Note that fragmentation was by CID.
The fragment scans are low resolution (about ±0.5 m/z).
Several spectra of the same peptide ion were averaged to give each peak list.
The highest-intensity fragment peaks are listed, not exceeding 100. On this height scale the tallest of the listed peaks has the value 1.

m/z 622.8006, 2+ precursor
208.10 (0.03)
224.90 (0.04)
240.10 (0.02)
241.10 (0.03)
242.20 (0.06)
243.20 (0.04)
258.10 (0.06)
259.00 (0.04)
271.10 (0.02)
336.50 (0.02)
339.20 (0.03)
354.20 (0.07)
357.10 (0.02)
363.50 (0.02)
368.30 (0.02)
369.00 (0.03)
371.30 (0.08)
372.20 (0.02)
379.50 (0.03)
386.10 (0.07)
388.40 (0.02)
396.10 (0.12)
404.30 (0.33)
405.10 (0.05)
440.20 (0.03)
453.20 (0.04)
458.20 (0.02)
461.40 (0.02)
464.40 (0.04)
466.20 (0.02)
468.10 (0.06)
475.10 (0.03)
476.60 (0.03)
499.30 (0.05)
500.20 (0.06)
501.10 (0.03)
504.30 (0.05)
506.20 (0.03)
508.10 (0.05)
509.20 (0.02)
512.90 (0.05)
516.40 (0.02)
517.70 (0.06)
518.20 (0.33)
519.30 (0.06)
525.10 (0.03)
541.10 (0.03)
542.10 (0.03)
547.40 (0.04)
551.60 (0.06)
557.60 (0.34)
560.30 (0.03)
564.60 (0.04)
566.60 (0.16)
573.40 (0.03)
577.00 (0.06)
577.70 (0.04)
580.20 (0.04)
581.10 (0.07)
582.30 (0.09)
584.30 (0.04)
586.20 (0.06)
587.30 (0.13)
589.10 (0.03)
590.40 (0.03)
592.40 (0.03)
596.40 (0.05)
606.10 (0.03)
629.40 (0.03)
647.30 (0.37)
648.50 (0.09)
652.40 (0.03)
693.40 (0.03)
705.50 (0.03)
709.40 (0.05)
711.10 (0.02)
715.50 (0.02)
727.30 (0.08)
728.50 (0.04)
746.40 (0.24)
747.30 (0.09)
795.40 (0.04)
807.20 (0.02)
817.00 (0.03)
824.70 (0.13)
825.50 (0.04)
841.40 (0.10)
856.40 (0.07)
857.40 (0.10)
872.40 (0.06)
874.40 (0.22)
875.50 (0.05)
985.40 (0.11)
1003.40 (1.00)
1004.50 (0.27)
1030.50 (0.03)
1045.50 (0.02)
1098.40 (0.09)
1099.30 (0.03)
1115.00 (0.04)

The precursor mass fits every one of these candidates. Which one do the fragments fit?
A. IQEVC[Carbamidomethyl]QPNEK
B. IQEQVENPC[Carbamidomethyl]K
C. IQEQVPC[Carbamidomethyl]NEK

B, i.e. IQEQVENPC[Carbamidomethyl]K.

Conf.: very strong
Ion assignments: 242.20 is b2 | 354.20 is b3-NH3 | 371.30 is b3 | 372.20 is b3 isotope | 404.30 is y3 | 405.10 is y3 isotope | 499.30 is b4 | 500.20 is y4-H2O | 518.20 is y4 | 519.30 is y4 isotope | 566.60 is y9^2 | 647.30 is y5 | 709.40 is b6-H2O | 727.30 is b6 | 746.40 is y6 | 747.30 is y6 isotope | 841.40 is b7 | 856.40 is y7-H2O | 857.40 is y7-NH3 | 874.40 is y7 | 875.50 is y7 isotope | 985.40 is y8-H2O | 1003.40 is y8 | 1004.50 is y8 isotope | 1098.40 is b9 | 1099.30 is b9 isotope